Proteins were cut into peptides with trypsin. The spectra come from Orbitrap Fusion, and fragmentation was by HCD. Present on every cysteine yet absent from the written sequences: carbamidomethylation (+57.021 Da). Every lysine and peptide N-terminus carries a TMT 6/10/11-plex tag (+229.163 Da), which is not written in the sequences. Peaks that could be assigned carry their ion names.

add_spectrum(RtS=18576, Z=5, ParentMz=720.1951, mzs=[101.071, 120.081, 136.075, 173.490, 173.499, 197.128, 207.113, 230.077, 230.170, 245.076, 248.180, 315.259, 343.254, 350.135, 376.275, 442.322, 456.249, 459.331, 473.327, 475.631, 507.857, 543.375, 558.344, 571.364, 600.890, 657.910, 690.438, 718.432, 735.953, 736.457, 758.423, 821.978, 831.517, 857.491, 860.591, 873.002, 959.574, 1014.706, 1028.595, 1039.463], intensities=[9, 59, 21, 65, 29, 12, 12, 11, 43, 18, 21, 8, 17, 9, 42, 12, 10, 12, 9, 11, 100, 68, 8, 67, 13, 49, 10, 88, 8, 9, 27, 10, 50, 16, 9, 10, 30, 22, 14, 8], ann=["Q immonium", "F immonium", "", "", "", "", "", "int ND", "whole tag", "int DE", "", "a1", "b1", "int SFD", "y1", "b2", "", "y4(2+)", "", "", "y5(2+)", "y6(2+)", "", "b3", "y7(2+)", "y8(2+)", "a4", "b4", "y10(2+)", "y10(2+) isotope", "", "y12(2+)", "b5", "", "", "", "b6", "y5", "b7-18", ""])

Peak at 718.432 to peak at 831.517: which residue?
The step is 113.085; leucine or isoleucine (L/I) has residue mass 113.084 and matches it.

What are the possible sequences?
1. IVEFLQSFDEITAMTGDGVNDAPALKK - 0.99

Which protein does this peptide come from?
Sarcoplasmic/endoplasmic reticulum calcium ATPase 2 (ATP2A2, P11607), residues 686 to 712; the same sequence is also encoded elsewhere (other genes: 4).

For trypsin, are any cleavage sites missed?
1, namely after K26.

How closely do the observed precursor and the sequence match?
Calculated m/z 720.1956 implies an error of -0.7 ppm.